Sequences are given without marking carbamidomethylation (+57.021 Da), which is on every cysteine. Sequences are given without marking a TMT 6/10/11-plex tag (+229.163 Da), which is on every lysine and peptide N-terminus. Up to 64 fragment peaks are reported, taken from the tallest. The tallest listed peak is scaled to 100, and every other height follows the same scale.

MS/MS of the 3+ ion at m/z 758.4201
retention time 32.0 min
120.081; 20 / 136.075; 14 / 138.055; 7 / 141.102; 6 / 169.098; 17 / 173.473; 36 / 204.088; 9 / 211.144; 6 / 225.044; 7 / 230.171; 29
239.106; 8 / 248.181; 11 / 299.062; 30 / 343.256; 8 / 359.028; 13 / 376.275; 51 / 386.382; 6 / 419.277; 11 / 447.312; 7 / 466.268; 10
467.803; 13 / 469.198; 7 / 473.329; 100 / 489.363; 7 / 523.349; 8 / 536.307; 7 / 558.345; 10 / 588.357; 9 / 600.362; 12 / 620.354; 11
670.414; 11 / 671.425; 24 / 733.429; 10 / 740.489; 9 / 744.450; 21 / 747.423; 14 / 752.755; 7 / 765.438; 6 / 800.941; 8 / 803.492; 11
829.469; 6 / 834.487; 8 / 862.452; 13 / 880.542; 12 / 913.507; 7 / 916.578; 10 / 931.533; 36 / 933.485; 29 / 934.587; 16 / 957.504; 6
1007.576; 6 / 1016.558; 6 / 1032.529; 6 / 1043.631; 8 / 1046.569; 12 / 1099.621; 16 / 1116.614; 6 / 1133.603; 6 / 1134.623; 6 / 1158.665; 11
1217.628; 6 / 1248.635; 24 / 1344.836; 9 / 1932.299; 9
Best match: QELFN[Deamidated]ALSDPALGVDPK
Match confidence: very high
Chemical formula: C97[13C]8H167N21[15N]2O32 | Theoretical neutral mass: 2272.2357 Da | Bond coverage: 11 of 16 | From protein: Uncharacterized protein (CHLRE_17g705000v5, A8IPQ9) | Taxon: Chlamydomonas reinhardtii | Observed mass: 2272.238 Da | Order taken from the database: Q1-L3, P10-L12, G13-V14
Peak annotations: y1 = 376.28 | y2 = 473.33 | y3 = 588.36 | y5 = 744.45 | b3 = 600.36 | b4 = 747.42 | b5 = 862.45 | b6 = 933.49 | b7 = 1046.57 | b8 = 1133.60 | b9 = 1248.64 | prec-NH3+++ = 752.76 | immonium F = 120.08 | cleaved tag = 230.17

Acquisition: The biological source of the sample is Chlamydomonas reinhardtii. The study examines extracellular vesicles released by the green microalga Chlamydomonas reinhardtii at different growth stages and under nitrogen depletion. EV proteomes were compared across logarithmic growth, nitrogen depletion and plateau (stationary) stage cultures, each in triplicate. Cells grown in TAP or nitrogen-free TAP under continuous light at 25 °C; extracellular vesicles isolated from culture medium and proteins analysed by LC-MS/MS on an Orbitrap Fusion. The sample: material: extracellular vesicles from culture medium. Cleaved with trypsin. Fragment spectra were generated by HCD and measured on Orbitrap Fusion.